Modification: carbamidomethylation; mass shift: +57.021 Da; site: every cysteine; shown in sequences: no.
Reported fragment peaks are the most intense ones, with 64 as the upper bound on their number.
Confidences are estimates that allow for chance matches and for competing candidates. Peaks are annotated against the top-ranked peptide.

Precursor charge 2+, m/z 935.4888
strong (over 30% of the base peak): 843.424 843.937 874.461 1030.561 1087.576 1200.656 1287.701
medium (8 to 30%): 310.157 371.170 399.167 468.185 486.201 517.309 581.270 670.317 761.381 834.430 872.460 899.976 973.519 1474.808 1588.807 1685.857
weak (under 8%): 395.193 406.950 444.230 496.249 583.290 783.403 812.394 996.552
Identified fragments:
399.167	internal PDW
486.201	internal PDWS
517.309	y5
583.290	b5
670.317	b6
761.381	y7
783.403	b7
834.430	y16-H2O²⁺
843.424	y16²⁺
874.461	y8
899.976	y17²⁺
973.519	y9
1030.561	y10
1087.576	y11
1200.656	y12
1287.701	y13
1588.807	y15
1685.857	y16
Proposed sequence: ALPDWSLGGVLEDATVAR
Confidence in the match: almost certain
Modified residues: none; Chemical formula: C83H132N22O27; Error: -0.1 ppm; Intensity explained: 76%; Bonds covered: 11 of 17; Protein match: Response regulator (MXAN_4438, Q1D414); Residues: 207-224; Organism: Myxococcus xanthus

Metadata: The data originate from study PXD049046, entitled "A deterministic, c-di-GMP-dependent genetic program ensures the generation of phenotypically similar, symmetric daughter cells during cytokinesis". Sample species: Myxococcus xanthus. Conditions of this sample: material: cells; treatment: biotin 100 µM and cephalexin 35 µg/ml; time: 4 h; medium: 1% CTT liquid medium; extract: streptavidin enrichment of biotinylated proteins, on-bead tryptic digest. Digest: trypsin. Fragmentation: HCD; instrument: Orbitrap Exploris 480.